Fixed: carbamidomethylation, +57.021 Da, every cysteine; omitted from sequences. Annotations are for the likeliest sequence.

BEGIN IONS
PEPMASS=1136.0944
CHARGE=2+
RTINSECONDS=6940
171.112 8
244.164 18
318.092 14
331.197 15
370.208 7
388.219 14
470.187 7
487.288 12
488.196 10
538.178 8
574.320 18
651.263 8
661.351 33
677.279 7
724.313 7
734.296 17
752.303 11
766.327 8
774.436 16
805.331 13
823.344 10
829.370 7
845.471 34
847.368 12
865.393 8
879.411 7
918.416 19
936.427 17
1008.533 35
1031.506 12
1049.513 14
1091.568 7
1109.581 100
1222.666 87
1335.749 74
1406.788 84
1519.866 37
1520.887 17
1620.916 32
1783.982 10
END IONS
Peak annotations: 171.112 -> b2; 244.164 -> y2; 318.092 -> internal SDN[+0.9840]; 331.197 -> y3; 370.208 -> y4-18; 388.219 -> y4; 470.187 -> b5-18; 487.288 -> y5; 488.196 -> b5; 574.320 -> y6; 651.263 -> b6; 661.351 -> y7; 724.313 -> a7; 734.296 -> b7-18; 752.303 -> b7; 774.436 -> y8; 845.471 -> y9; 865.393 -> b8; 918.416 -> b9-18; 936.427 -> b9; 1008.533 -> y10; 1031.506 -> b10-18; 1049.513 -> b10; 1091.568 -> y11-18; 1109.581 -> y11; 1222.666 -> y12; 1335.749 -> y13; 1406.788 -> y14; 1519.866 -> y15; 1620.916 -> y16; 1783.982 -> y17
Candidates:
  GISDN[+0.9840]YTLALITYALSSVGSPK 99%
Modifications: deamidation on N5 | Monoisotopic mass: 2270.1682 Da | Explained intensity: 90% | From protein: CD109 antigen (CD109, Q6YHK3) | Protein positions: 1082-1103 | Protein's organism: Homo sapiens

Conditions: The sample was taken from Homo sapiens. The sample: material: lung tissue; clinical group: adjacent non-malignant lung tissue; method: nanoLC-MS/MS, Q Exactive Plus, data-dependent, label-free. The peptides result from digestion with trypsin. Fragmentation used: HCD.